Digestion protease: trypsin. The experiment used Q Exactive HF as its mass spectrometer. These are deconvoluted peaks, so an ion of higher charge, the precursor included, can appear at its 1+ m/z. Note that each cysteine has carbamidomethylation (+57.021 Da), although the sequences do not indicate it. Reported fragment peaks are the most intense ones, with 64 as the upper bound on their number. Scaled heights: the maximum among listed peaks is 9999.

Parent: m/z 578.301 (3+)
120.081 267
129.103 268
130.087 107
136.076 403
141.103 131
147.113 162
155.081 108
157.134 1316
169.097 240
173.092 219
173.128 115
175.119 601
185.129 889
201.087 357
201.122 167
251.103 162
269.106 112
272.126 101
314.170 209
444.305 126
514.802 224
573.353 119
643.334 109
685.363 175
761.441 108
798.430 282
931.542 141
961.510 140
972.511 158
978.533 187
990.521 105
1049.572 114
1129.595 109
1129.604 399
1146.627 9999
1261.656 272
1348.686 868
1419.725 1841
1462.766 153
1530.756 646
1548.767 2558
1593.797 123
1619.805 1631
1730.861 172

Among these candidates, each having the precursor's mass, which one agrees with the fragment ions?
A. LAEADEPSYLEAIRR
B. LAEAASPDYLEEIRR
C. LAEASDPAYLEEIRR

C
For the b and y ions, the match counts are 8 for A, 10 for B and 13 for C.

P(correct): 0.99
Interpreted peaks:
- 175.119: y1
- 444.305: y3
- 573.353: y4
- 978.533: y7
- 1049.572: y8
- 1146.627: y9
- 1261.656: y10
- 1348.686: y11
- 1419.725: y12
- 1548.767: y13
- 1619.805: y14
- 185.129: b2
- 314.170: b3
- 685.363: y5-NH3
- 961.510: y7-NH3
- 1129.604: y9-NH3
- 1530.756: y13-H2O
- 157.134: a2
- 141.103: PA-CO internal
- 169.097: PA internal
- 173.092: AE-CO internal
- 201.087: AE internal
- 272.126: AEA internal
- 136.076: imm Y